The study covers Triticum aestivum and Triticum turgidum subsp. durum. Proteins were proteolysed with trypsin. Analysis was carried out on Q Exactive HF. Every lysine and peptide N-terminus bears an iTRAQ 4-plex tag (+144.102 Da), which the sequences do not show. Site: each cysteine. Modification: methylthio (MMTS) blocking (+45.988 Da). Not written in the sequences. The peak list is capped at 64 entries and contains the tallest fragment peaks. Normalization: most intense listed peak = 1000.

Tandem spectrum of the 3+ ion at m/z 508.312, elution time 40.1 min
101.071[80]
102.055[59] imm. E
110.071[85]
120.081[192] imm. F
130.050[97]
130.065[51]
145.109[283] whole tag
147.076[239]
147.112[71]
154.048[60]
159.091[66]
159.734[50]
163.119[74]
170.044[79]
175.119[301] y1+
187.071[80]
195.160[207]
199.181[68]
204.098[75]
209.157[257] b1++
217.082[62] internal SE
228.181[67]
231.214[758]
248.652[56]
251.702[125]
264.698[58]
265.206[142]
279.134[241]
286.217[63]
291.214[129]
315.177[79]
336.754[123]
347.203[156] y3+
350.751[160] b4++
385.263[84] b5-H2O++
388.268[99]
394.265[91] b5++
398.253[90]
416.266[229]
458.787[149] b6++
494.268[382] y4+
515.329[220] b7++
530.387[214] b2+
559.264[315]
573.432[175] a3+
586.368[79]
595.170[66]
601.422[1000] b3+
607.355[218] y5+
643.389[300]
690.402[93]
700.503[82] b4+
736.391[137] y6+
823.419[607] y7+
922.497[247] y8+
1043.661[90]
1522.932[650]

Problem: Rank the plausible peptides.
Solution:
  KIAVSELFTAR (0.99)